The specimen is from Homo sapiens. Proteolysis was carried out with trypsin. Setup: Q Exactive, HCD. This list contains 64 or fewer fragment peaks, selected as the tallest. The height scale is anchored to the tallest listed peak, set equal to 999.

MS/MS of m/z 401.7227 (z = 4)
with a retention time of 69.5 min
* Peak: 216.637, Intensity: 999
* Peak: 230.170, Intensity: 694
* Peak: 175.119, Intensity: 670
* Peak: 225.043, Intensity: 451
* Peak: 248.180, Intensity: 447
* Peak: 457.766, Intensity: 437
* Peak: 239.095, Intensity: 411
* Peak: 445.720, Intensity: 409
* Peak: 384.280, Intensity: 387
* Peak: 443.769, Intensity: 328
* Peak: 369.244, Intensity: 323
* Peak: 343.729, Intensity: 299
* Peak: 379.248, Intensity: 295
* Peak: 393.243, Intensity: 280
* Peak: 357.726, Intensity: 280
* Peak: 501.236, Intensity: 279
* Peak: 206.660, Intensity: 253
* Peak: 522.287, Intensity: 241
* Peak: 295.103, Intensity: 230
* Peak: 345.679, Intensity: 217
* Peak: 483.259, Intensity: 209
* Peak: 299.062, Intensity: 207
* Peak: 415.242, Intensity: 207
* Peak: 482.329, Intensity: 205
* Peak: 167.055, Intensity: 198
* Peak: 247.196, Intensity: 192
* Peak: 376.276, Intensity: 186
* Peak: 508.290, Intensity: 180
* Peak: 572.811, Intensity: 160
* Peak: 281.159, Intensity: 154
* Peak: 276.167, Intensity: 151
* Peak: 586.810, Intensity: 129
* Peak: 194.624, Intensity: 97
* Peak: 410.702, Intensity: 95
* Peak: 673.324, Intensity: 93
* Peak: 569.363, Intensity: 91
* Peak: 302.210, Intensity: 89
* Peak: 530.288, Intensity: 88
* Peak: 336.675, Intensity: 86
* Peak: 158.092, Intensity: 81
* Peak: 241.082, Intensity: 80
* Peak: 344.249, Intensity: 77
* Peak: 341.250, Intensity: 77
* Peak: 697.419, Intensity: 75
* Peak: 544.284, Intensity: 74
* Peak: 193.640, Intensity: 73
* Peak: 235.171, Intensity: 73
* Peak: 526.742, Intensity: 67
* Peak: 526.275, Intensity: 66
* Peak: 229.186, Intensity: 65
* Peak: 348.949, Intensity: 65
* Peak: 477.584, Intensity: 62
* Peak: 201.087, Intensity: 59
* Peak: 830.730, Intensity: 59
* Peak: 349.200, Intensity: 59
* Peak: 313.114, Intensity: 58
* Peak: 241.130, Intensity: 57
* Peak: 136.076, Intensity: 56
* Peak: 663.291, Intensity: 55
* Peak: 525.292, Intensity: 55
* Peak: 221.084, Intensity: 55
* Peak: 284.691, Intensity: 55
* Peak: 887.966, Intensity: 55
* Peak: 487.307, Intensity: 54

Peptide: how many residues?
Number of residues: 11.

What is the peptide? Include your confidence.
(tmt)-RLSQAEEETRR (0.99)

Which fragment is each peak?
y1 (175.119), y3^2+ (216.637), y4^2+ (281.159), y5^2+ (345.679), y7^2+ (445.720), b1^2+ (193.640), b4^2+ (357.726), b5^2+ (393.243), b6^2+ (457.766), b7^2+ (522.287), b8^2+ (586.810), y1-17 (158.092), y3-17 (415.242), y4-17 (544.284), y5-17 (673.324), y5-18^2+ (336.675), y8-17^2+ (501.236), b2-17 (482.329), b3-17 (569.363), b3-18^2+ (284.691), b4-17 (697.419), int. AE (201.087), whole tag (230.170)

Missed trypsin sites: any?
Number missed: 2, directly after R1 and R10.

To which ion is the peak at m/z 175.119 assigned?
Identity of m/z 175.119: y1 - the last residue (R), charge 1+.